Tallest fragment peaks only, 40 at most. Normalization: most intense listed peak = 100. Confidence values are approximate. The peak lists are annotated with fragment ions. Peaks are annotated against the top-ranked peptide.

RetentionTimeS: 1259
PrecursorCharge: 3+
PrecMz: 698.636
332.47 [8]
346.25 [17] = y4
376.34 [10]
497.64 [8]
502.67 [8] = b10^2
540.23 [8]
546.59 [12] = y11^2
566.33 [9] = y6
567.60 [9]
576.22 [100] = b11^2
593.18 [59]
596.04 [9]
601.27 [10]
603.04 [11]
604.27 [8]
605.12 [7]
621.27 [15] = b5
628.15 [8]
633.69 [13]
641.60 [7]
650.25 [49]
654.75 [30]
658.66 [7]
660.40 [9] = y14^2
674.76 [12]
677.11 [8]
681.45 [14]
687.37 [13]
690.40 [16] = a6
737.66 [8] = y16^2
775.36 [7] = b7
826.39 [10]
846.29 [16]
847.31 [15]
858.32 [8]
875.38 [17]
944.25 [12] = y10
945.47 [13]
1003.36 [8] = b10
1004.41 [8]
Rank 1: [+229.1629]-GYGGGPGGGNFGGS[+79.9663]PGYGGGR
Estimated confidence: 0.90
Elemental formula: C84[13C]4H126N26[15N]O31P | Calculated monoisotopic mass: 2092.8955 Da | Bonds covered: 6 of 20 | From protein: Heterogeneous nuclear ribonucleoproteins A2/B1 (HNRNPA2B1, P22626) | Location: 246-266 | Taxon: Homo sapiens | Measured neutral mass: 2092.886 Da | Cleavage: one end was not made by the enzyme

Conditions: The biological source of the sample is Homo sapiens. Nuclear/cytosolic fractionation; LysC/trypsin digestion, TMT labelling and pooling, Fe-NTA phosphopeptide enrichment, high-pH reversed-phase fractionation (6 fractions); nanoLC on Accucore150 C18, Orbitrap Fusion Lumos, SPS-MS3 TMT. The sample: strain: HEK293T; material: cells; extract: phosphopeptide enrichment (Fe-NTA); fraction: 4. Digestion protease: trypsin. MS/MS on Orbitrap Fusion Lumos, fragmentation by CID. MS2 resolution: low (0.5 m/z tolerance).